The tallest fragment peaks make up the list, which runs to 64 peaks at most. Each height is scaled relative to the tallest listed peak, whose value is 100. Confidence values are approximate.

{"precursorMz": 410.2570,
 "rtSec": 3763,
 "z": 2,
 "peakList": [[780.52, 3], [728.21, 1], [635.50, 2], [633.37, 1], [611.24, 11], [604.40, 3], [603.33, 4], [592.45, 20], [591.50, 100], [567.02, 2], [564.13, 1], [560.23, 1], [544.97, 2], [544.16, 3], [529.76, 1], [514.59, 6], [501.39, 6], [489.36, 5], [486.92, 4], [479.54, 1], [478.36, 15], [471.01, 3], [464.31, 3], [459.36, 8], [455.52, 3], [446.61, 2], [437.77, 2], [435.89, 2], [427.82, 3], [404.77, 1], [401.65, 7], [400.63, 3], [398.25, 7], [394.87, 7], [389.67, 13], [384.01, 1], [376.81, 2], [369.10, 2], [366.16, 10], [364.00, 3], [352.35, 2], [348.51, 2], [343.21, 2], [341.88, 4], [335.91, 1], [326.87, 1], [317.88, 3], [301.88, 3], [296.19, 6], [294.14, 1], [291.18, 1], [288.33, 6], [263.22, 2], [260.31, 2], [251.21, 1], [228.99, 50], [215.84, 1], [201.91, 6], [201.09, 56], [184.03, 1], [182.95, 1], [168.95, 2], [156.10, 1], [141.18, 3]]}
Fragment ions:
478.36 → y4
591.50 → y5
228.99 → b2
489.36 → b4
201.09 → a2
479.54 → y4+i
592.45 → y5+i
Putative peptide: DIIFAIK, probability 45%
Neutral mass: 818.499 Da

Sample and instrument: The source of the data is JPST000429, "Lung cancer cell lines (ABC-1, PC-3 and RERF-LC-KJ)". The sample was sourced from Homo sapiens. The sample: strain: ABC-1; material: cells; health: lung adenocarcinoma. Enzyme used for proteolysis: trypsin. Instrument: LTQ Orbitrap, CID. Fragment tolerance: 0.5 m/z.